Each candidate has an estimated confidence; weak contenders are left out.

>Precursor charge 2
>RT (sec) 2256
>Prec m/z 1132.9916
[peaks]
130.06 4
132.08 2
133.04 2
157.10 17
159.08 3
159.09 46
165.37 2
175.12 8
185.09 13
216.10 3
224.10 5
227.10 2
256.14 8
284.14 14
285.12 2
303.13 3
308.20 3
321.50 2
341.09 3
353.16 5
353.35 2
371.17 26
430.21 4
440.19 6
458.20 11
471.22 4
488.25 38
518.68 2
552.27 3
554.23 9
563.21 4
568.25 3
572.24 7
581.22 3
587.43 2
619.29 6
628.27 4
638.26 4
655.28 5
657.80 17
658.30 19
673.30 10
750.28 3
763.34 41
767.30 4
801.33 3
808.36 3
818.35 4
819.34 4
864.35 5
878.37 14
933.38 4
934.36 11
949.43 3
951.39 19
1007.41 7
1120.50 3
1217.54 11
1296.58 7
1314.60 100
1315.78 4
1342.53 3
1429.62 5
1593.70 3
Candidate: SPWSNTYDPPLEDGSMPSER - 99%
Modifications: none
Explained intensity: 87%
Backbone bonds with an ion: 15 of 19
Neutral mass: 2263.969 Da
Fragment annotation: y12 = 1314.60 | immonium W = 159.09 | y7 = 763.34 | y4 = 488.25 | b3 = 371.17 | y12²⁺ iso1 = 658.30 | b8 = 951.39 | a2 = 157.10 | y12²⁺ = 657.80 | PW internal = 284.14 | y8 = 878.37 | b2 = 185.09 | b4 = 458.20 | y11 = 1217.54 | b8-NH3 = 934.36 | b6 = 673.30 | b5-H2O = 554.23 | y1 = 175.12 | PW-CO internal = 256.14 | y9 = 1007.41 | y12-H2O = 1296.58 | b5 = 572.24 | b4-H2O = 440.19 | y5 = 619.29 | b3-H2O = 353.16 | b6-H2O = 655.28 | y13 = 1429.62 | b7-NH3 = 819.34 | b8-H2O = 933.38 | y4-NH3 = 471.22 | b7-H2O = 818.35 | a4 = 430.21 | PPLED internal = 552.27 | SNT internal = 303.13 | y10 = 1120.50 | NT internal = 216.10 | PPL internal = 308.20 | SNT-H2O internal = 285.12

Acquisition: Peptides were produced with trypsin as the protease. MS/MS acquired on Orbitrap Fusion.